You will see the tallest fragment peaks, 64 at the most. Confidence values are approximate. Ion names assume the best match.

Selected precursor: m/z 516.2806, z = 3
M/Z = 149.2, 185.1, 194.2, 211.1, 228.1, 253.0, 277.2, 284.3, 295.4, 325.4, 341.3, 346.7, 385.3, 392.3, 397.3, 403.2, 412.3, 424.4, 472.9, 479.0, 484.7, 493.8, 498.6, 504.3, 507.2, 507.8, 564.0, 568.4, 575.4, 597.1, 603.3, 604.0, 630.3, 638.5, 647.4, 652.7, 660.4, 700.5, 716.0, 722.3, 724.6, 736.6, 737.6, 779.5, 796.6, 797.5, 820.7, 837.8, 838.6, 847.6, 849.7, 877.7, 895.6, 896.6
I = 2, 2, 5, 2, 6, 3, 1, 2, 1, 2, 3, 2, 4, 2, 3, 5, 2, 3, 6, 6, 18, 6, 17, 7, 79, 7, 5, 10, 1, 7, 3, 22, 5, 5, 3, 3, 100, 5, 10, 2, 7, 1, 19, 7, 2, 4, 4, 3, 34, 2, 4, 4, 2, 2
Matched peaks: 228.1 = b2 | 341.3 = b3 | 412.3 = b4 | 504.3 = y4-NH3 | 568.4 = b6 or y10 2+ | 604.0 = y11 2+ | 660.4 = y12 2+ | 724.6 = y13 2+
Candidate peptides:
1) VQLAGVTDQNEAR(+10)K(+8) - 70%

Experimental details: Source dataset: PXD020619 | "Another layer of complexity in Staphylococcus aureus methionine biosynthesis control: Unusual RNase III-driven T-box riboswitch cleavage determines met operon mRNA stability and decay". The sample material stems from Staphylococcus aureus subsp. aureus str. Newman. Recorded for this sample: strain: Newman; material: cells; medium: chemically defined medium without methionine; treatment: methionine addition after methionine deprivation; dose: 10 mM methionine. Protein digestion was performed with trypsin. Low-resolution MS/MS; allow 0.5 m/z on fragment masses.